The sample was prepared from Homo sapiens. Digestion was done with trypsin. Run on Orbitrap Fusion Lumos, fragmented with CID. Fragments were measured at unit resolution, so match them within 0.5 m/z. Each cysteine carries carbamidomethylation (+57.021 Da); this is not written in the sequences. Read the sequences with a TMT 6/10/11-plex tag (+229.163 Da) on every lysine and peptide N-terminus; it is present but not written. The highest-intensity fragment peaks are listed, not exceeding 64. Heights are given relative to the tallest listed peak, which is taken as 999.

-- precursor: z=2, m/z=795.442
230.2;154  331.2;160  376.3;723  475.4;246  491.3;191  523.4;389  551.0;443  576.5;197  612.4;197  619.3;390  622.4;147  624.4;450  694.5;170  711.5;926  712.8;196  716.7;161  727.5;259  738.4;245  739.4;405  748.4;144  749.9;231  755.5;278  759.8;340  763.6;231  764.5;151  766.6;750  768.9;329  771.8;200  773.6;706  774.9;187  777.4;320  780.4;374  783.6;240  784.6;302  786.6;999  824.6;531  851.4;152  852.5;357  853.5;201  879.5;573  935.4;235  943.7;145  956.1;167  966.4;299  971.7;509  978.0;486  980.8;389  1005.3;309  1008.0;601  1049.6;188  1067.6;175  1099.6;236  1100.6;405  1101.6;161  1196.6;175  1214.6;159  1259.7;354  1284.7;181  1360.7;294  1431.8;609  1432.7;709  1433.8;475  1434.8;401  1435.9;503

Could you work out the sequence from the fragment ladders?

The precursor, m/z 795.442 with charge state 2+, has neutral mass 1588.869 Da.

The y series goes from the C-terminus, and its starting value is water plus a proton (19.018):
y1 376.3: +357.3 = K(+229.16)
y2 523.4: +147.1 = F
y3 624.4: +101.0 = T
y4 711.5: +87.1 = S
y5 824.6: +113.1 = L/I
y6 971.7: +147.1 = F
y7 1099.6: +127.9 = Q
y8 1259.7: +160.1 = C(+57.02)
Last y ion to MH+: 330.2 = T with the terminal +229.16

The b series goes from the N-terminus, and its starting value is a proton (1.007):
b1 331.2: +330.2 = T with the terminal +229.16
b2 491.3: +160.1 = C(+57.02)
b3 619.3: +128.0 = Q
b4 766.6: +147.3 = F
b5 879.5: +112.9 = L/I
b6 966.4: +86.9 = S
b7 1067.6: +101.2 = T
b8 1214.6: +147.0 = F
Last b ion to whole peptide (MH+, less water): 357.3 = K(+229.16)

The peptide in the match is TCQFLSTFK, at 1588.869 Da by calculation. The ladders do not distinguish L from I.

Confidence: very high, 99%
Marked peaks: 376.3 is y1 | 523.4 is y2 | 624.4 is y3 | 711.5 is y4 | 824.6 is y5 | 971.7 is y6 | 1099.6 is y7 | 1259.7 is y8 | 331.2 is b1 | 491.3 is b2 | 619.3 is b3 | 766.6 is b4 | 879.5 is b5 | 966.4 is b6 | 1067.6 is b7 | 1214.6 is b8 | 694.5 is y4-17 | 748.4 is b4-18 | 1049.6 is b7-18 | 1196.6 is b8-18 | 786.6 is p-18(2+)